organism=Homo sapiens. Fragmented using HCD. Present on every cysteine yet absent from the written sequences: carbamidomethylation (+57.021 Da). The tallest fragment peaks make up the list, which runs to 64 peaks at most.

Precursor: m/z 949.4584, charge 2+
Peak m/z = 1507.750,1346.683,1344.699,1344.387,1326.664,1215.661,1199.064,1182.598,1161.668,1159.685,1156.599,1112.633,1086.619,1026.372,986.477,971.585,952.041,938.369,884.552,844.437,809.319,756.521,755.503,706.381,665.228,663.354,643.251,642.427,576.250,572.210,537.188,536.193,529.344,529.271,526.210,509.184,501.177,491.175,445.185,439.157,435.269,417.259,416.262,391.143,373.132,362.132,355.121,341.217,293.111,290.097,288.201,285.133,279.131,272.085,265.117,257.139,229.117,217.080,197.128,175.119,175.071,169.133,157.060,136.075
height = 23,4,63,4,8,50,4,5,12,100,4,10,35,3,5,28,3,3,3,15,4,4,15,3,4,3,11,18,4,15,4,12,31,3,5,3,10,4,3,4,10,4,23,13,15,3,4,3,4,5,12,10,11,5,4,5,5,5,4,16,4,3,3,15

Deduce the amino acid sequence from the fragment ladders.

Taking the precursor at m/z 949.4584 with its charge of 2+, we get a neutral mass of 1896.902 Da.

y ladder from the C-terminus, baseline water + proton = 19.018:
y1 175.119: +156.101 = R
y2 288.201: +113.082 = L/I
y3 416.262: +128.061 = Q
y4 529.344: +113.082 = L/I
y5 642.427: +113.083 = L/I
y6 755.503: +113.076 = L/I
y7 884.552: +129.049 = E
y8 971.585: +87.033 = S
y9 1086.619: +115.034 = D
y10 1215.661: +129.042 = E
y11 1344.699: +129.038 = E
y12 1507.750: +163.051 = Y
Mass difference, last y ion to MH+: 390.16 = a gap that this step does not resolve

b ladder, read from the N-terminal end, beginning with a proton (1.007):
b2 175.071: +174.064 = perhaps S + S
b3 290.097: +115.026 = D
b4 391.143: +101.046 = T

Together the steps give <174.064>DTYEEDSELLLQLR, with each open stretch written as its mass. Any L could be I.

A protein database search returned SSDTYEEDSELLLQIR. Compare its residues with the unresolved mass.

SS weighs 174.064, for the gap of 174.064.
Peptide mass: 1896.895 Da (calculated).

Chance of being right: 99%
Identified fragments:
Y immonium: 136.075
b2-H2O: 157.060
b2: 175.071
y1: 175.119
internal-DT: 217.080
internal-TY: 265.117
b3-H2O: 272.085
y2: 288.201
b3: 290.097
internal-YE: 293.111
b4-H2O: 373.132
b4: 391.143
y3: 416.262
internal-DTYE: 509.184
y4: 529.344
b5-H2O: 536.193
y5: 642.427
y6: 755.503
y7: 884.552
y8: 971.585
y9: 1086.619
y10: 1215.661
y11-H2O: 1326.664
y11: 1344.699
y12: 1507.750